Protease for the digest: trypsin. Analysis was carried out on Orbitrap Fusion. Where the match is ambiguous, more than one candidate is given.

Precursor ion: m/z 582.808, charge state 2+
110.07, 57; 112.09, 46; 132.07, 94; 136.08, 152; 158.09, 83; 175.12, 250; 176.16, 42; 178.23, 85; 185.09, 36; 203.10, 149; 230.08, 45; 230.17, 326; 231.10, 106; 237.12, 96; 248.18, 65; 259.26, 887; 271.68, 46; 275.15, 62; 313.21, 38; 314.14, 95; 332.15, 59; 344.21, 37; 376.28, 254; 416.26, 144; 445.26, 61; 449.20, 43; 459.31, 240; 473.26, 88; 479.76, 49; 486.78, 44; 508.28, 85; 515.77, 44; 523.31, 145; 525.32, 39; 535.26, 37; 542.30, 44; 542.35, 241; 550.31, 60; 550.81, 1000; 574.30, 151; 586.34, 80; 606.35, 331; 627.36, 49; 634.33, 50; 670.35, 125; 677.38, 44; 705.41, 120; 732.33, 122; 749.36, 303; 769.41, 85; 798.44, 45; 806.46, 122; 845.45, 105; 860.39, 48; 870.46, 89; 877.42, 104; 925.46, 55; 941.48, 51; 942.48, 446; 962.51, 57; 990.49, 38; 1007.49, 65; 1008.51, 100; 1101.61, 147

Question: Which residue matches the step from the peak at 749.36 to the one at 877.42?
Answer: Peak-to-peak difference 128.06; matches glutamine (Q), residue mass 128.06.

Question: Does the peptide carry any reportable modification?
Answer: No, nothing to report.

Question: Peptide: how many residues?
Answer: It contains 10 residues.

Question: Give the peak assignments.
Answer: 175.12 = y1 +R, 416.26 = y3 +QI, 845.45 = y8, 1008.51 = y9 +Y, 535.26 = b5, 634.33 = b6 +V, 749.36 = b7 +D, 877.42 = b8 +Q, 990.49 = b9 +I, 158.09 = y1-NH3, 732.33 = b7-NH3, 860.39 = b8-NH3, 962.51 = a9, 574.30 = prec-NH3^2+, 112.09 = imm(R-NH3), 136.08 = imm(Y)

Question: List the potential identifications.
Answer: RYGASVDQIR [99%]

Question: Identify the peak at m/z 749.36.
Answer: mz=749.36; ion=b7; description=the first 7 residues (RYGASVD), charge 1+

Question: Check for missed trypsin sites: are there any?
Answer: 1 skipped, after R1.

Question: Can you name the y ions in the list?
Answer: y1, y3, y8 and y9.